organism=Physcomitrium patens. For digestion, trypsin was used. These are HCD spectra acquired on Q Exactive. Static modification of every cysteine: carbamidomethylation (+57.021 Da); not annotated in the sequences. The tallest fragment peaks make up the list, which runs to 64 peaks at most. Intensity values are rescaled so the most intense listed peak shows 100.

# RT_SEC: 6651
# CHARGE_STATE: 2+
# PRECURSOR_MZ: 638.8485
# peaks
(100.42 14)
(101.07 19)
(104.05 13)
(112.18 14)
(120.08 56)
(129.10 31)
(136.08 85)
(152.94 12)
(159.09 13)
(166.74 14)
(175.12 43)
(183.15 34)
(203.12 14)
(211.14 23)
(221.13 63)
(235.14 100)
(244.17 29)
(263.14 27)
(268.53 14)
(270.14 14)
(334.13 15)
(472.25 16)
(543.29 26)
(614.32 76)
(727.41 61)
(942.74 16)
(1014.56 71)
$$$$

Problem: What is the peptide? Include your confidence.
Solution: {"YVSSLIAAPAER": "99%"}

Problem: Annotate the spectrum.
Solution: imm(Y) at 136.08; y1 at 175.12; a2 at 235.14; b2 at 263.14; y4 at 472.25; y5 at 543.29; y6 at 614.32; y7 at 727.41; y10 at 1014.56

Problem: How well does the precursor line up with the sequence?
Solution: Expected m/z 638.8484; deviation +0.1 ppm.